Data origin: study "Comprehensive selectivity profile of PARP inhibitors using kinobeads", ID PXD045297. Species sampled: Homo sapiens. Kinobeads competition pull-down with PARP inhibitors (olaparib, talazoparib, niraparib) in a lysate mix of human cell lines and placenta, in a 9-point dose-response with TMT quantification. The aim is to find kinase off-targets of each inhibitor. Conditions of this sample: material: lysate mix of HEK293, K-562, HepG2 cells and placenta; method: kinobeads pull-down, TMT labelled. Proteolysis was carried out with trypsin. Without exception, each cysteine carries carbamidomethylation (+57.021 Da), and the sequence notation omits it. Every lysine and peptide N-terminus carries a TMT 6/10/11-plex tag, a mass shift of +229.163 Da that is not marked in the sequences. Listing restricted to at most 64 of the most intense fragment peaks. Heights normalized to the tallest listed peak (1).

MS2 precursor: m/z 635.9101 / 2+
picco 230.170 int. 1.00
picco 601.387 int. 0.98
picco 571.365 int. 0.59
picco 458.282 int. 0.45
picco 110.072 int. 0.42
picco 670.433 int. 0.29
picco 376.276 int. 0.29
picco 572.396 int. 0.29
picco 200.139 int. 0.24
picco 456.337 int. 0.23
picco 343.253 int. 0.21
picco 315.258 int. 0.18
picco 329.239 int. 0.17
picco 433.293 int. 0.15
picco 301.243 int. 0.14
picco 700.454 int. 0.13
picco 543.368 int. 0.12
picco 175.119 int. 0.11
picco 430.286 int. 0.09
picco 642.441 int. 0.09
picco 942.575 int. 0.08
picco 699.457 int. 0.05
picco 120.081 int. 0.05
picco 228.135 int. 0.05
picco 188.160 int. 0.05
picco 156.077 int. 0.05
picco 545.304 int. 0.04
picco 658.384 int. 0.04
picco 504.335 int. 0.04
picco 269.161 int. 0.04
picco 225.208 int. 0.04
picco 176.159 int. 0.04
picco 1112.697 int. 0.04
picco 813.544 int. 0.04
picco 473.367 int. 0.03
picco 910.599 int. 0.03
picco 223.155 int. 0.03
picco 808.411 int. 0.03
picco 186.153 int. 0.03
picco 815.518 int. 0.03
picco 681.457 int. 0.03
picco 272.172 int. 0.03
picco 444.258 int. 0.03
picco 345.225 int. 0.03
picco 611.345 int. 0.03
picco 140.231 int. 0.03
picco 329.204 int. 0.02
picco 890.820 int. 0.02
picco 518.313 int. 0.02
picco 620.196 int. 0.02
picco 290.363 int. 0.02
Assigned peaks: y1 at 376.276; y2 at 433.293; y3 at 504.335; y4 at 601.387; y5 at 700.454; y6 at 813.544; y7 at 942.575; b1 at 329.239; b2 at 458.282; b3 at 571.365; b4 at 670.433; a1 at 301.243; a2 at 430.286; a3 at 543.368; a4 at 642.441; whole tag at 230.170
Best hit: VELVPAGK, probability 99%
Mods: only the fixed ones; Molecular formula: C53[13C]8H105N11[15N]2O15; Calculated mass: 1269.8062 Da; Matched intensity: 64%; Cleavages seen: 7 of 7; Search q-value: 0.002; Protein: Activin receptor type-1B (ACVR1B, P36896); Protein's organism: Homo sapiens; Observed mass: 1269.806 Da; Stretches of unproven order: none